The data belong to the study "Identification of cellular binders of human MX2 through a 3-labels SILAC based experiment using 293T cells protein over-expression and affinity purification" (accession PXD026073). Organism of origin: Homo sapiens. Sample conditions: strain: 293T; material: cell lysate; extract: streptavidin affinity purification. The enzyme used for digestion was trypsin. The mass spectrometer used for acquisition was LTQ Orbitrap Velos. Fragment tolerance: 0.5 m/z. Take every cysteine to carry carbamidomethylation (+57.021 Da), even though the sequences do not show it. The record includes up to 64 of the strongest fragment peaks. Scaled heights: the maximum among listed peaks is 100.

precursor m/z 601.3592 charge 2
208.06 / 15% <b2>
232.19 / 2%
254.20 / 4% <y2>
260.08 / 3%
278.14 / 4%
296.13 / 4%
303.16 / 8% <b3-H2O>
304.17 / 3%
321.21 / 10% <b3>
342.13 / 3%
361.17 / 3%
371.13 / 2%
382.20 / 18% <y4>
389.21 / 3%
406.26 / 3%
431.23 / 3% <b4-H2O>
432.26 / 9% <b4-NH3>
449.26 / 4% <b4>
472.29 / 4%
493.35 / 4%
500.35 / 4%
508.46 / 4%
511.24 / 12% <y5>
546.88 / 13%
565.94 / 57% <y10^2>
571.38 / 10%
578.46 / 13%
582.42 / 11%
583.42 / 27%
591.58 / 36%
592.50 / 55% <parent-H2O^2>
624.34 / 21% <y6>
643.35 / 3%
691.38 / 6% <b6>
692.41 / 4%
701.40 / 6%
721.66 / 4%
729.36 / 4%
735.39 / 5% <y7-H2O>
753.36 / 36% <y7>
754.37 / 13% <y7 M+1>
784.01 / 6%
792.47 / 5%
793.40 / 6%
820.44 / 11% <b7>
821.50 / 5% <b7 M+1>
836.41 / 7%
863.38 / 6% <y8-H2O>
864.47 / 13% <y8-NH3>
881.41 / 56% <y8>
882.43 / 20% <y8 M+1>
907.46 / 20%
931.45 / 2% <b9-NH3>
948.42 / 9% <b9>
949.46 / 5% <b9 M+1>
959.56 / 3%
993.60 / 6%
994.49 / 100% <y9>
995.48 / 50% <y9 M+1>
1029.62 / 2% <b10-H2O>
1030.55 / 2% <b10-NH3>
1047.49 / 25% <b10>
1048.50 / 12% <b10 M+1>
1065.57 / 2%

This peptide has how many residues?
It has 11 residues.

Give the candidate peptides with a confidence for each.
AK(+8.01)LQELEGAVK(+8.01)
Match confidence: 99%